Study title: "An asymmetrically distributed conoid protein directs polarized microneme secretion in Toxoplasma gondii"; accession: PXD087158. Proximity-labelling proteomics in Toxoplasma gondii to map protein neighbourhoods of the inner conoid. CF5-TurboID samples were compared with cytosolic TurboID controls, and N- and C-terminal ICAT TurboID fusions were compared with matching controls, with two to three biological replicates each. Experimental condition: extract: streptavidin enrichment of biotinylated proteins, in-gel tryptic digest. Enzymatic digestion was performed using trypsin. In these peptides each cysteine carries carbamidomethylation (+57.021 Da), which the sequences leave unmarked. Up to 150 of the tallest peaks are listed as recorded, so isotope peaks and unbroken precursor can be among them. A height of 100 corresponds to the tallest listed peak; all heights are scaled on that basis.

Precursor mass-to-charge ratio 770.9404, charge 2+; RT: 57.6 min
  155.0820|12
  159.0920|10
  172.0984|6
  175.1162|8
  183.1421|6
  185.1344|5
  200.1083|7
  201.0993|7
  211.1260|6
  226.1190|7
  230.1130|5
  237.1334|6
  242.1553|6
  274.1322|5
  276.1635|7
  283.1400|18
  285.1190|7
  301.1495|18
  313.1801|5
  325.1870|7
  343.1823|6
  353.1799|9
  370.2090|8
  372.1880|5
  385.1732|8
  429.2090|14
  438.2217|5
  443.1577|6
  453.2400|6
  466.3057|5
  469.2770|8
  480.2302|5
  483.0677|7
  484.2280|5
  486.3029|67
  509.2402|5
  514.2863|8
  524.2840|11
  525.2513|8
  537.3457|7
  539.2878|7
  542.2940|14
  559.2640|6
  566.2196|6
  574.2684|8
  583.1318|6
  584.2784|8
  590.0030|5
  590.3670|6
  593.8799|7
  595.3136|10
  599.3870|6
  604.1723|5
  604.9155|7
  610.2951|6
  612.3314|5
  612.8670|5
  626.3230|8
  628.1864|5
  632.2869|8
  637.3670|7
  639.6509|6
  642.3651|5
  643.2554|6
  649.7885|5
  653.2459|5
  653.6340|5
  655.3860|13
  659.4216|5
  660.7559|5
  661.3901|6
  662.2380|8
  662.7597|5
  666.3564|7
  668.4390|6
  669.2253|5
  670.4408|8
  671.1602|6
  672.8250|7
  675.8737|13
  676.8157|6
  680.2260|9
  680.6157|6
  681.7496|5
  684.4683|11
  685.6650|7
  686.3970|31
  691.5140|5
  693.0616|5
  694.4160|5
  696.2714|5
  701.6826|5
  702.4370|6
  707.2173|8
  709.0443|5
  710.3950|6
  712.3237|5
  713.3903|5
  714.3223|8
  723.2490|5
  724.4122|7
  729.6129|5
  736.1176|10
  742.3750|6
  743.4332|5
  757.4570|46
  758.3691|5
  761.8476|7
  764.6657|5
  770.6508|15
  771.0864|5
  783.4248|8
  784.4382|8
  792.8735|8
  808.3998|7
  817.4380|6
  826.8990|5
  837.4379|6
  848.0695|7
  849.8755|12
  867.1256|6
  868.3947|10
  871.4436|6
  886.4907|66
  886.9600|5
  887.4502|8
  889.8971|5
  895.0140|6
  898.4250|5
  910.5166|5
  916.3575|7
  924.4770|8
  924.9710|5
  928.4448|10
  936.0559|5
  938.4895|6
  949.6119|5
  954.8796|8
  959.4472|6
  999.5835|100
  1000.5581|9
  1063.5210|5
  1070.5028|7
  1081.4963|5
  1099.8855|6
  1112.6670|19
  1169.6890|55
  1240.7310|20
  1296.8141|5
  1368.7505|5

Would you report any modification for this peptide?
No, there is none to report.

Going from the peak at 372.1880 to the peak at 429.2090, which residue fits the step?
The residue matching the gap of 57.0210 is glycine (G), residue mass 57.0215.

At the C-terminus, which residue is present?
R, arginine.

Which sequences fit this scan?
1. ATQAGILEASIPITR	0.99

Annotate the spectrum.
155.08: b2-18, 175.12: y1, 230.11: internal-TQ, 276.16: y2, 283.14: b3-18, 301.15: b3, 370.21: internal-QAGI, 372.19: b4, 429.21: b5, 469.28: y4-17, 486.30: y4, 524.28: b6-18, 542.29: b6, 599.39: y5, 637.37: b7-18, 757.46: y7, 886.49: y8, 924.48: b10-18, 999.58: y9, 1112.67: y10, 1169.69: y11, 1240.73: y12